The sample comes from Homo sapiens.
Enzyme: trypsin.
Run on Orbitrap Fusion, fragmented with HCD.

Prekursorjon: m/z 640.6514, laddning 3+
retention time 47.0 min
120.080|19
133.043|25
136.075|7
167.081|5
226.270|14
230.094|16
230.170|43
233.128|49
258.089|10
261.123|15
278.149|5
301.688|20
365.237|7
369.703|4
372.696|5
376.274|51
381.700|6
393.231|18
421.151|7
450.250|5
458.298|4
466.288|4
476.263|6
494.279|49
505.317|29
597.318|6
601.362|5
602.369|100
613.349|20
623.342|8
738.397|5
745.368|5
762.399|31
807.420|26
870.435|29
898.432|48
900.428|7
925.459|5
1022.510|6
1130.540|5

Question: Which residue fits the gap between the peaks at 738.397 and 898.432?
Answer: The gap is 160.035, which matches cysteine (C) with carbamidomethylation, residue mass 160.031.

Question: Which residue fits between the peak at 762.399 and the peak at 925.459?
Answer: Subtraction gives 163.060, which matches the residue mass of tyrosine (Y) (163.063).

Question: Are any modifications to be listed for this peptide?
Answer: Yes, it carries a TMT 6/10/11-plex tag on the N-terminus, carbamidomethylation on C5, carbamidomethylation on C8 and a TMT 6/10/11-plex tag on K11.

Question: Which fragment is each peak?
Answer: 376.274 y1 +K[TMT6plex], 505.317 y2 +E, 602.369 y3 +P, 301.688 y3^2, 762.399 y4 +C[Carbamidomethyl], 381.700 y4^2, 925.459 y5 +Y, 1022.510 y6 +P, 393.231 b1 +[TMT6plex]-Y, 494.279 b2 +T, 738.397 b4 +FP, 898.432 b5 +C[Carbamidomethyl], 745.368 y4-NH3, 372.696 y4-H2O^2, 476.263 b2-H2O, 623.342 b3-H2O, 365.237 a1, 466.288 a2, 613.349 a3, 870.435 a5, 230.094 int. PC[Carbamidomethyl]-CO, 233.128 int. PY-CO, 258.089 int. PC[Carbamidomethyl], 261.123 int. PY, 421.151 int. C[Carbamidomethyl]PY, 120.080 imm. F, 133.043 imm. C(cam), 136.075 imm. Y, 230.170 intact tag

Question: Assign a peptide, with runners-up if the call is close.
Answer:
1. [TMT6plex]-YTFPC[Carbamidomethyl]PYC[Carbamidomethyl]PEK[TMT6plex]: 0.99

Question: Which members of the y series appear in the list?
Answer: y1, y2, y3, y4, y5 and y6.

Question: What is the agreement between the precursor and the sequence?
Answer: Computed m/z 640.6527, giving -2.1 ppm error.

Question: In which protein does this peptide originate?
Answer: E3 ubiquitin-protein ligase RNF114 (RNF114, Q9Y508), residues 139 to 149.

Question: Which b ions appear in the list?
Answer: b1, b2, b4 and b5.